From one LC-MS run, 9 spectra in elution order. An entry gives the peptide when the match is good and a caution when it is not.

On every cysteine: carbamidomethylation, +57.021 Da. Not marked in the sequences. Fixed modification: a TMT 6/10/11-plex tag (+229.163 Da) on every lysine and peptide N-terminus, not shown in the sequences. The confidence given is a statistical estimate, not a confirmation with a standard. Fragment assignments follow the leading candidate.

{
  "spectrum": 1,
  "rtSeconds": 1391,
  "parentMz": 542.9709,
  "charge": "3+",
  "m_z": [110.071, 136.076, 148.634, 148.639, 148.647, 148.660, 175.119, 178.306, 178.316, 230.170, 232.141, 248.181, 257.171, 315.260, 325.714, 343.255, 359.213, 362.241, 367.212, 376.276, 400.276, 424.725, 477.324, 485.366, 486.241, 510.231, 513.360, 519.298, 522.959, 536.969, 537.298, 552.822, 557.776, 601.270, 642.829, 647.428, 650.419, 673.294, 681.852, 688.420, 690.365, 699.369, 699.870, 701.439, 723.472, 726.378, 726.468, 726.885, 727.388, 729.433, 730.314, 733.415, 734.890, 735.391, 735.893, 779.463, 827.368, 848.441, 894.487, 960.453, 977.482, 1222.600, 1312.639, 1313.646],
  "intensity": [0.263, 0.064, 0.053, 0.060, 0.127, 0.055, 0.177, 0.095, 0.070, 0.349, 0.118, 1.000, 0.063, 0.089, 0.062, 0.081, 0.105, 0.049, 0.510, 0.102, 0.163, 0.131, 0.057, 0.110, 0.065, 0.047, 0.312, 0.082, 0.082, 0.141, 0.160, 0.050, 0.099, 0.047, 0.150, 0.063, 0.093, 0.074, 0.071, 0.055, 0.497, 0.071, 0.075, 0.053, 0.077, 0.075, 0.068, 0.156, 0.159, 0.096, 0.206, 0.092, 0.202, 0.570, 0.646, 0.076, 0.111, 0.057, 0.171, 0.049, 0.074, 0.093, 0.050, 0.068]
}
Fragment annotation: -
Possible peptides: unassigned

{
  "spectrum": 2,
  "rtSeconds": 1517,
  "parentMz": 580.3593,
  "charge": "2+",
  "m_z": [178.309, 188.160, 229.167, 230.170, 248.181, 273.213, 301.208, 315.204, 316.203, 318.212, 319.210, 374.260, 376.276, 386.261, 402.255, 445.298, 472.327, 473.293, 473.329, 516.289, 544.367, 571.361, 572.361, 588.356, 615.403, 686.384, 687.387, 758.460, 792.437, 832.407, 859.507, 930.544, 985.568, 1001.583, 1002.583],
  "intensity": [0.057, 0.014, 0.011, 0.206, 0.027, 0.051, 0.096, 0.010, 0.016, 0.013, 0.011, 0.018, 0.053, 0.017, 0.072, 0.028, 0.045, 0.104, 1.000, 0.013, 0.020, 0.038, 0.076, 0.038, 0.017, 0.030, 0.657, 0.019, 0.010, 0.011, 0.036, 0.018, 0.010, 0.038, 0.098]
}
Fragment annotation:
mz,ion
230.170,whole tag
273.213,a1
301.208,b1
376.276,y1
473.329,y2
544.367,a4
572.361,b4
588.356,y3
687.387,b5
859.507,y6
Possible peptides:
1. AISADPK	speculative, 30%

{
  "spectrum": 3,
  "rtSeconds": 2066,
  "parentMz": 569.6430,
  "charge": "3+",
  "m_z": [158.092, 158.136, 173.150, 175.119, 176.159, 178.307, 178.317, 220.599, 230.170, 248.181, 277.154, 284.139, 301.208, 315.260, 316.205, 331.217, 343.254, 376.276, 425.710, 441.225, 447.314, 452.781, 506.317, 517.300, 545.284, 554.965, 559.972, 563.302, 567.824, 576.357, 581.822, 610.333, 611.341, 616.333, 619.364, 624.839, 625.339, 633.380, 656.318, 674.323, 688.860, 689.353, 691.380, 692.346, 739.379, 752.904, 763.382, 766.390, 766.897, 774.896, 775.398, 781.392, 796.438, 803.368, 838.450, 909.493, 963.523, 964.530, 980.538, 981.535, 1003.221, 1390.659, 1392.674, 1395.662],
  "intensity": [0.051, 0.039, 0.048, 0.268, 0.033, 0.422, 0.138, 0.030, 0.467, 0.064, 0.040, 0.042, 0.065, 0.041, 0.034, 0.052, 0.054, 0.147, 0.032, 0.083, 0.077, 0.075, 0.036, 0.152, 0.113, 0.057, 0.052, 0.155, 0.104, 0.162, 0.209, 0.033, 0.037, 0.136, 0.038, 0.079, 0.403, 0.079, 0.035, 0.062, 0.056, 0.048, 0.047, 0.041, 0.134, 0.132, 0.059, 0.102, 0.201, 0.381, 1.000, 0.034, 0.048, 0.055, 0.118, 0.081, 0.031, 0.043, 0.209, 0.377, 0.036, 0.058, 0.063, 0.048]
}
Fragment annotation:
mz,ion
158.092,y1-17
175.119,y1
230.170,whole tag
331.217,b1
441.225,y3-17
452.781,b4(2+)
517.300,b5(2+)
545.284,y4
581.822,b6(2+)
616.333,b7-18(2+)
625.339,b7(2+)
656.318,y5-18
674.323,y5
688.860,y9(2+)
766.897,b9(2+)
803.368,y6
Possible peptides:
1. TSKEEESPWR	good, 90%
Modified residues: only the fixed ones | Mass error: +1.8 ppm | Share of listed intensity explained: 32% | Bond coverage: 6 of 9 | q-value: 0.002

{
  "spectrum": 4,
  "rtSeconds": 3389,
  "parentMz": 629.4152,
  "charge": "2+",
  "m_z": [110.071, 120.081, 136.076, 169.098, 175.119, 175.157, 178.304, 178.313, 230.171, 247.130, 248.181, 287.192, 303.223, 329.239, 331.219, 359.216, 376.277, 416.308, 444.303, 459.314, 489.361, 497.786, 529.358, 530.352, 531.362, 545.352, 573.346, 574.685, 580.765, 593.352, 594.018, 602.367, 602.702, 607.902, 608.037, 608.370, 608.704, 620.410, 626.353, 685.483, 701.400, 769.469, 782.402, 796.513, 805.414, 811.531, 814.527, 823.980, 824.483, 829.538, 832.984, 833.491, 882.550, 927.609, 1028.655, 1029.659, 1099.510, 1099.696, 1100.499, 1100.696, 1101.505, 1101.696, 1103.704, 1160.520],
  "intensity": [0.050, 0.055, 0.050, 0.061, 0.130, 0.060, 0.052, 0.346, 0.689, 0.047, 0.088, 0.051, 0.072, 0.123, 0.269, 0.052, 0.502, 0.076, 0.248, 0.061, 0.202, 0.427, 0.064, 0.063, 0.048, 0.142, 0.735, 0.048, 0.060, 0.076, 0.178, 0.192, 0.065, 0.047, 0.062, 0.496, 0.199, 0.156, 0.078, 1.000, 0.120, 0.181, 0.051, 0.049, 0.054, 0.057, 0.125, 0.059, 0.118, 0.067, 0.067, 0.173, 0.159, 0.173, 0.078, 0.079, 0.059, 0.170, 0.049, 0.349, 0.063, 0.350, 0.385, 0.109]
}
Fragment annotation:
mz,ion
230.171,whole tag
303.223,a1
331.219,b1
376.277,y1
416.308,a2
444.303,b2
489.361,y2
545.352,a3
573.346,b3
620.410,precursor-18(2+)
685.483,y4
769.469,b5
796.513,y5-18
814.527,y5
882.550,b6
927.609,y6
Possible peptides:
1. TLEPVIK	fair, 75%

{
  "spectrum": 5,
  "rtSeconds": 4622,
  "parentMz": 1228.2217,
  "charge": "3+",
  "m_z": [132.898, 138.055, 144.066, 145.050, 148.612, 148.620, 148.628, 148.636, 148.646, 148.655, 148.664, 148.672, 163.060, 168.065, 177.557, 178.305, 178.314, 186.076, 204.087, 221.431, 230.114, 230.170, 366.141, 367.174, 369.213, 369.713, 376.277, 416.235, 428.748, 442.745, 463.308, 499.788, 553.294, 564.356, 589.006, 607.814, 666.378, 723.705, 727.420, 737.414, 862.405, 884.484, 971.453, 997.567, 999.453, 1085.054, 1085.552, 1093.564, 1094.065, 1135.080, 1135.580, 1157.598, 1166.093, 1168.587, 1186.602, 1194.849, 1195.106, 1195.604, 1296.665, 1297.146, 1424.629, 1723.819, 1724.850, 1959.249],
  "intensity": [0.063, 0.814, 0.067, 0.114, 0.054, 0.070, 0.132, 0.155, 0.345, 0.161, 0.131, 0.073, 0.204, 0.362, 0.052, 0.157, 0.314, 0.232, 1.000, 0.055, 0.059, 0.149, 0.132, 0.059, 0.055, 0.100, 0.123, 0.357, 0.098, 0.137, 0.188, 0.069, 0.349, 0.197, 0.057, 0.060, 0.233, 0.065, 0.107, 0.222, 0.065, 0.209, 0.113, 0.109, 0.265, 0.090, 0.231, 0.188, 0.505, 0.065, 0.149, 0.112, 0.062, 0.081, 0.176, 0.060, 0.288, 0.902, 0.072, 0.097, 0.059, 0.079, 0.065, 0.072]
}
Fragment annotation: -
Possible peptides: none found

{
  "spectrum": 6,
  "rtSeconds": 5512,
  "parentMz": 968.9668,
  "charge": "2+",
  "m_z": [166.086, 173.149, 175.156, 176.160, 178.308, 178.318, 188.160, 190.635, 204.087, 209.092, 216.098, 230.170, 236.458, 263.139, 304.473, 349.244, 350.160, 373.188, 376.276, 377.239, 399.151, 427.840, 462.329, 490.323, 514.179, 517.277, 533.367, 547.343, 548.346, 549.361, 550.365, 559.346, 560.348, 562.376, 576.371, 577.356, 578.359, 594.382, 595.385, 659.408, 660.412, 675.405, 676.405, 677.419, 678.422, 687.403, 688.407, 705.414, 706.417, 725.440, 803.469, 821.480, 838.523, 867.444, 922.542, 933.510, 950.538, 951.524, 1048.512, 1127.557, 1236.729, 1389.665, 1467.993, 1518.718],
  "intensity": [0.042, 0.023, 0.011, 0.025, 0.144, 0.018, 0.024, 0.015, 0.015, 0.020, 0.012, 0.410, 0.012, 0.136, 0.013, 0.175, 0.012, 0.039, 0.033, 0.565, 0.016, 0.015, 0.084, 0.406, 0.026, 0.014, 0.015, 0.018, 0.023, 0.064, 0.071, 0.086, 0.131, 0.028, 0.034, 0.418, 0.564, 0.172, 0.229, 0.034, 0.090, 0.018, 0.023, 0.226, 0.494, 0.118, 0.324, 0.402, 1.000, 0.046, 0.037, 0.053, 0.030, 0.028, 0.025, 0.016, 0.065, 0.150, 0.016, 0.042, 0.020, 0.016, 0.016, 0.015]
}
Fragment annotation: -
Possible peptides: no peptide assigned

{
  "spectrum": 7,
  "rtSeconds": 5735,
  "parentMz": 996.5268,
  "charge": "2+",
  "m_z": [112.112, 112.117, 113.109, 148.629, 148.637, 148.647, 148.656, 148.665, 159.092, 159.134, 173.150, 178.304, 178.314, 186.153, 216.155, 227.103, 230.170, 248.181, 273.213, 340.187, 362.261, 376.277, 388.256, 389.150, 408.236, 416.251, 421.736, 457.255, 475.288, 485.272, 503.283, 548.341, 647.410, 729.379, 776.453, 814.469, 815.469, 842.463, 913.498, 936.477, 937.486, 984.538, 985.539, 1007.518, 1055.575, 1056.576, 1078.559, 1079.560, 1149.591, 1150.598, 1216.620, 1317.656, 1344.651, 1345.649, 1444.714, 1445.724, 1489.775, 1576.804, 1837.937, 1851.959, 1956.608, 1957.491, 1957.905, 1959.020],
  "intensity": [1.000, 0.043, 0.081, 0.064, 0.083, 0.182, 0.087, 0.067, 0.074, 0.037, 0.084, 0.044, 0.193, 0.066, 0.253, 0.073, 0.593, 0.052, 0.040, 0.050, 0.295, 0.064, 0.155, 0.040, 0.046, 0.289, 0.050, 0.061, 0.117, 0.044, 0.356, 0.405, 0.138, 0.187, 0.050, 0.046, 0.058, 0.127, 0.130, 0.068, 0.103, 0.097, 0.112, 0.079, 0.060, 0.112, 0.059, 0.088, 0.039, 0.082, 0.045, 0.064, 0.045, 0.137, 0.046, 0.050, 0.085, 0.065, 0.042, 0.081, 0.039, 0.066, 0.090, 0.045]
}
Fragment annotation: -
Possible peptides: none found

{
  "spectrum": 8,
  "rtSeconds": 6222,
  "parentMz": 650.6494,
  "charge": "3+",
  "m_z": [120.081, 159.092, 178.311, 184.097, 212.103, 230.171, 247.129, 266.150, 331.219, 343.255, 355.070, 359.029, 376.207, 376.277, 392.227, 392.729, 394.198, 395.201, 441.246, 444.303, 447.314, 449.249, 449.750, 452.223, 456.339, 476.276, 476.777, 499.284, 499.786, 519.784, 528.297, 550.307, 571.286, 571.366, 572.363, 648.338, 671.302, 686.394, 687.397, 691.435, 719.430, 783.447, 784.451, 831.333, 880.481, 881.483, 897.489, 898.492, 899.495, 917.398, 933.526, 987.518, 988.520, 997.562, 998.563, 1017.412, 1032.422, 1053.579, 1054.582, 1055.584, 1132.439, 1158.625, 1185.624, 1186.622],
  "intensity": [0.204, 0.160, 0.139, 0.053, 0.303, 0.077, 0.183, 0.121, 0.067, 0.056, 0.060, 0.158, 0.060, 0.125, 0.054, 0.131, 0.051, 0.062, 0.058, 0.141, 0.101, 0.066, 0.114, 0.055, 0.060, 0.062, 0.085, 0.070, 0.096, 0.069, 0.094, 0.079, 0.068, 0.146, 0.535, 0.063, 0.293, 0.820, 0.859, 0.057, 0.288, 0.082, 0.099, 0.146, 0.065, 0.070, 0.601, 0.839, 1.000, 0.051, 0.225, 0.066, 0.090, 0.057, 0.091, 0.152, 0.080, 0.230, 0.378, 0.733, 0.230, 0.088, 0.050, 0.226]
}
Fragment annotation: -
Possible peptides: unassigned

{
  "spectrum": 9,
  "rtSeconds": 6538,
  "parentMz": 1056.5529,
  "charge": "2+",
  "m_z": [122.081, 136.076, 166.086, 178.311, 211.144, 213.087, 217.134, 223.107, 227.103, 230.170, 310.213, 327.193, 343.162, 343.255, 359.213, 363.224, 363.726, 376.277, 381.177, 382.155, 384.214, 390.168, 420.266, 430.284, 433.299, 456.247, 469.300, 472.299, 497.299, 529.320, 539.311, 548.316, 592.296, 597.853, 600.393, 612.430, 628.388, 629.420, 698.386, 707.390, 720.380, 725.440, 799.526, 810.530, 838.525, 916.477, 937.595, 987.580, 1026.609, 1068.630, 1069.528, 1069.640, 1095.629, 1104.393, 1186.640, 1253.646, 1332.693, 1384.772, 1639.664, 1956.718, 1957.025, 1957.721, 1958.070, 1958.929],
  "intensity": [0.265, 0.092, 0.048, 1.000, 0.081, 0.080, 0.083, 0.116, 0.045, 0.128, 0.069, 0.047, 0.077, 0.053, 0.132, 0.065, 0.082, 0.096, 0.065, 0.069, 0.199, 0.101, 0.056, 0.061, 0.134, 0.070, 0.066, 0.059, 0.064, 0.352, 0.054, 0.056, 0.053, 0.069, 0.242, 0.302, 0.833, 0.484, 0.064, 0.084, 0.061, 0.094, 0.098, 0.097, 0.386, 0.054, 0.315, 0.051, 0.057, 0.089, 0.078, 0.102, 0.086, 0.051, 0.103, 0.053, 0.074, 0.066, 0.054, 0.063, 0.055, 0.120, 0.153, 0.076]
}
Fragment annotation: -
Possible peptides: no peptide assigned

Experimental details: Sample origin: Arabidopsis thaliana. Recorded for this sample: strain: Col-4; material: seedlings; genotype: wild type; medium: half-strength Murashige and Skoog, 1% sucrose, agar; fraction: 5. Digestion protease: trypsin. Peptides were fragmented with HCD and the spectra were recorded on Orbitrap Fusion Lumos.